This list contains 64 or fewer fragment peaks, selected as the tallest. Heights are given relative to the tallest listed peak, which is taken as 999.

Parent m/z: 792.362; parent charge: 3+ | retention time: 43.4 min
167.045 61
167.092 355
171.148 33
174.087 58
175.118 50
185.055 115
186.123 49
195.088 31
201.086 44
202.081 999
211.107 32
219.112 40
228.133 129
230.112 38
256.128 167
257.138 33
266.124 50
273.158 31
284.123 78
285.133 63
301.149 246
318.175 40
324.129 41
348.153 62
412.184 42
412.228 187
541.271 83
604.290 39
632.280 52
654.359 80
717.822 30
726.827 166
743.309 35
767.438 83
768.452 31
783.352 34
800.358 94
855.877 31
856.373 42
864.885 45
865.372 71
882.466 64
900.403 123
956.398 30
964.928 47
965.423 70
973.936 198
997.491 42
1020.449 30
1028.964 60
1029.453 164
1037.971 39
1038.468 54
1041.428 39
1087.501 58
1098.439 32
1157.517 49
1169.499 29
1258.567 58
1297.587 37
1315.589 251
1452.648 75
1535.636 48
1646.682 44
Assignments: 412.23 y3 | 541.27 y4 | 654.36 y5 | 767.44 y6 | 882.47 y7 | 997.49 y8 | 1157.52 y9 | 1258.57 y10 | 1315.59 y11 | 1452.65 y12 | 726.83 y12^2 | 800.36 y13^2 | 864.89 y14^2 | 900.40 y15^2 | 973.94 y16^2 | 1037.97 y17^2 | 1087.50 y18^2 | 202.08 b2 | 301.15 b3 | 1297.59 y11-H2O | 717.82 y12-H2O^2 | 855.88 y14-H2O^2 | 856.37 y14-NH3^2 | 964.93 y16-H2O^2 | 965.42 y16-NH3^2 | 1028.96 y17-H2O^2 | 1029.45 y17-NH3^2 | 185.06 b2-NH3 | 284.12 b3-NH3 | 412.18 b4-NH3 | 174.09 a2 | 273.16 a3 | 167.09 int(HG-CO) | 195.09 int(HG) | 201.09 int(AE) | 219.11 int(FA) | 228.13 int(VQ) | 257.14 int(FH-CO) | 266.12 int(H(cam)A) | 285.13 int(FH) | 324.13 int(EH(cam)) | 348.15 int(FAE) | 1038.47 y17^2 isotope
Candidate peptides:
1) SNVQFAEFHGTC(cam)DDILEH(cam)AK [70%]

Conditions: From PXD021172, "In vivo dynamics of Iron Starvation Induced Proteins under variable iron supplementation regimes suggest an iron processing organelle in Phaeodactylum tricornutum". The biological source of the sample is Phaeodactylum tricornutum. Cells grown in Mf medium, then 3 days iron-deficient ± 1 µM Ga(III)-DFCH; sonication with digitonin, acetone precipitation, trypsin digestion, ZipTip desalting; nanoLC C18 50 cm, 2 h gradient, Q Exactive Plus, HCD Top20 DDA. Experimental condition: material: cells. Digestion of the proteins employed trypsin. The peptides were measured on Q Exactive Plus.